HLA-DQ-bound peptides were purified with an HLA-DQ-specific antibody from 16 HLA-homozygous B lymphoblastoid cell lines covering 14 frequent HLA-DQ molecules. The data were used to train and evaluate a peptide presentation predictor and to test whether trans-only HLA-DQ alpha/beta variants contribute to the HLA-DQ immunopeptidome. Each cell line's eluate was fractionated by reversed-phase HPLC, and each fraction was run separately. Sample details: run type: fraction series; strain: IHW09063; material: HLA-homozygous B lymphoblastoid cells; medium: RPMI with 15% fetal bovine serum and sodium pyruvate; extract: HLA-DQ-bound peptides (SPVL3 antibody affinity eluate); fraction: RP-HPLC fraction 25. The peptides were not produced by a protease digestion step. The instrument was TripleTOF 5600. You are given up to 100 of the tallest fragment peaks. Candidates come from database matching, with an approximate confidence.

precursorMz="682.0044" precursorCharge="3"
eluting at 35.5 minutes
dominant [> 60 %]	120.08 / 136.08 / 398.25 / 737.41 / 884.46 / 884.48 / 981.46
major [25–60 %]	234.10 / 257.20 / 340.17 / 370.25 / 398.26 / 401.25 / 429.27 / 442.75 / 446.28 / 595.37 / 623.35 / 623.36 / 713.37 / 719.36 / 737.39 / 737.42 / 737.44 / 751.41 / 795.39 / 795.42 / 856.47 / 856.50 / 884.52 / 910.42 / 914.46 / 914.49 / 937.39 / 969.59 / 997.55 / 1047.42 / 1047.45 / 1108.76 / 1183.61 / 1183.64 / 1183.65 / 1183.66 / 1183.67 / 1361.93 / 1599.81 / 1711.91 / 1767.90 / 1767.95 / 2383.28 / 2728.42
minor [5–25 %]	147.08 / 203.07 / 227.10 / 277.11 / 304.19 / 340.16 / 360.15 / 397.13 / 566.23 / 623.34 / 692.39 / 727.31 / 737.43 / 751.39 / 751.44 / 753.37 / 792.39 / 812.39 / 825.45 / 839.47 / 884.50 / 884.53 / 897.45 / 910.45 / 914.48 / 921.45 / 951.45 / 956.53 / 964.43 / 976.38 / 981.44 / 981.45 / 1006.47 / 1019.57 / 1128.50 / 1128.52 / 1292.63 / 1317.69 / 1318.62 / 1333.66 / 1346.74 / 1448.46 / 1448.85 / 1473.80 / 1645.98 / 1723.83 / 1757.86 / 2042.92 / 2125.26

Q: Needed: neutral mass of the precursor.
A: Taking the proton mass 1.00728 off the m/z and then multiplying by 3 gives 2042.991 Da.

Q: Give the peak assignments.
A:
136.08,immonium Y
147.08,y1
234.10,y2
340.16,internal PQN
370.25,a3
398.25,b3
442.75,b7(2+)
595.37,a5
623.36,b5
737.41,b6
856.47,a7
884.46,b7
897.45,b15-NH3(2+)
976.38,y8
997.55,b8
1047.42,y9
1183.64,b10
1723.83,b14

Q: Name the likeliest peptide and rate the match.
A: RQIPQNFIADYFETSSQ
Confidence in the match: very high, 99%
Next best: n/a

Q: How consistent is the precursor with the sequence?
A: +10.6 ppm, based on a calculated m/z of 681.9972.